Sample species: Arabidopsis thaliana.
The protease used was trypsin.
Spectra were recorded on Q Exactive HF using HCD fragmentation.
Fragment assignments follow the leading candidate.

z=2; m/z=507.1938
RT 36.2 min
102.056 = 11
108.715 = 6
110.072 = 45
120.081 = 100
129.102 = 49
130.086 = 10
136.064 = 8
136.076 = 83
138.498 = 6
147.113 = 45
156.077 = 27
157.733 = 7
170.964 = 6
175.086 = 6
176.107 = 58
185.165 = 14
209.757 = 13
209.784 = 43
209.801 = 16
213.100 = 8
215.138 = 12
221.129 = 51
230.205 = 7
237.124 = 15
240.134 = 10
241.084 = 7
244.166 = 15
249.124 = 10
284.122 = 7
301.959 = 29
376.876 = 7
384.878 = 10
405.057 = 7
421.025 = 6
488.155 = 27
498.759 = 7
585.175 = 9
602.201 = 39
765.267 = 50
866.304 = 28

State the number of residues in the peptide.
8 residues long.

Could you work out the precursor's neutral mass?
1012.373 Da, found by subtracting 1.00728 from the m/z and multiplying the difference by 2.

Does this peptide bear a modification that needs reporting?
Yes, the peptide is modified: carbamidomethylation on C5.

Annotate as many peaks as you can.
156.077 y1 | 213.100 y2 | 488.155 y4 | 602.201 y5 | 765.267 y6 | 866.304 y7 | 249.124 b2 | 585.175 y5-NH3 | 221.129 a2 | 110.072 immonium H | 120.081 immonium F | 136.076 immonium Y

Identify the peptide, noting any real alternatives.
FTYNC(cam)DGH, probability 0.99